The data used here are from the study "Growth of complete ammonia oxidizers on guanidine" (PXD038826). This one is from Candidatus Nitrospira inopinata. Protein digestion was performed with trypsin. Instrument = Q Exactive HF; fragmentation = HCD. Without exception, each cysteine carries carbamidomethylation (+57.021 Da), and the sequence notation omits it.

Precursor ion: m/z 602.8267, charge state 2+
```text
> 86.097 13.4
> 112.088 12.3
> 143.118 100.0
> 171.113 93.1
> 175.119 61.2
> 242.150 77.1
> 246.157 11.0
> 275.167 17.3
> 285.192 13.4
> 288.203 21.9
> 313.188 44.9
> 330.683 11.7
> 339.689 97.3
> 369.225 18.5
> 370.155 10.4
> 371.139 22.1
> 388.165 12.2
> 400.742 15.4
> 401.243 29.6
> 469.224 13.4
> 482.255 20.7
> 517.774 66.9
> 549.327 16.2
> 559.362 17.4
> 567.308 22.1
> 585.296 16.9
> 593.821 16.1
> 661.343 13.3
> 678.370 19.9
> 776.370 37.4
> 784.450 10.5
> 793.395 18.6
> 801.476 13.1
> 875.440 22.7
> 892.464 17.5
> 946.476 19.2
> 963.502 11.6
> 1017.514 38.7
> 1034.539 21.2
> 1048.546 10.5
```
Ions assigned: {"y(1)": 175.119, "y(2)": 246.157, "y(4)": 549.327, "y(5)": 678.370, "y(5)^2+": 339.689, "y(6)": 793.395, "y(7)": 892.464, "y(8)": 963.502, "y(8)^2+": 482.255, "y(9)": 1034.539, "y(9)^2+": 517.774, "y(10)^2+": 567.308, "b(2)": 171.113, "b(3)": 242.150, "b(4)": 313.188, "y(5)-17": 661.343, "y(5)-18^2+": 330.683, "y(6)-17": 776.370, "y(7)-17": 875.440, "y(8)-17": 946.476, "y(9)-17": 1017.514, "a(2)": 143.118, "a(4)": 285.192, "prec-18^2+": 593.821, "imm. R-17": 112.088}
Putative peptide: AVAAVDEFRAR (confidence 99%)
Modified residues: none
Theoretical neutral mass: 1203.6360 Da
Mass error: +2.3 ppm
Share of listed intensity explained: 78%
Bonds covered: 9 of 10
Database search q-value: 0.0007
Organism: Candidatus Nitrospira
Neutral mass: 1203.639 Da